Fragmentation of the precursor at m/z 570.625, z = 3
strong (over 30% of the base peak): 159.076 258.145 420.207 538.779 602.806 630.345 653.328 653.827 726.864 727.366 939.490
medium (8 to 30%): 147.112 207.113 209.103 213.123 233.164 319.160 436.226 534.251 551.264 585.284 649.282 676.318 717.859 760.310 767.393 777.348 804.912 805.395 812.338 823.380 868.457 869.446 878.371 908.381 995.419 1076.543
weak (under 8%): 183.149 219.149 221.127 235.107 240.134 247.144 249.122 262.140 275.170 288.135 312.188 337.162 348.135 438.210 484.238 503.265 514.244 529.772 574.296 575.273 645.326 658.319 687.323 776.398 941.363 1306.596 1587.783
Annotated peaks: y1 +K (147.112); y2 +D (262.140); y3 +G (319.160); y4 +T (420.207); y6 +PI (630.345); y8 +TH (868.457); y9 +A (939.490); y10 +H (1076.543); y10^2+ (538.779); y11^2+ +A (574.296); y12^2+ +G (602.806); y13^2+ +T (653.328); y14^2+ +F (726.864); y15^2+ +V (776.398); y16^2+ +G (804.912); b2 +TG (159.076); b3 +V (258.145); y10-18^2+ (529.772); y14-18^2+ (717.859); b3-18 (240.134); int. AH (209.103); int. VF-28 (219.149); int. FT-28 (221.127); int. VF (247.144); int. FT (249.122); int. GAHA (337.162); int. PITGD (484.238); y13^2+ M+1 (653.827); y14^2+ M+1 (727.366)
Putative IDs:
- TGVFTGAHATHPITGDK (prob. 0.99)
PTMs: none
Elemental formula: C75H116N22O24
Theoretical neutral mass: 1708.8533 Da
Explained intensity: 69%
Bonds covered: 14 of 16
Observed mass: 1708.853 Da
Order taken from the database: T10-H11, P12-I13

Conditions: Sample details: organism: Bdellovibrio bacteriovorus; material: cells; extract: whole cell extract; method: Q Exactive, HCD, 120 min gradient. The digest was prepared with trypsin. Fragmentation technique: HCD.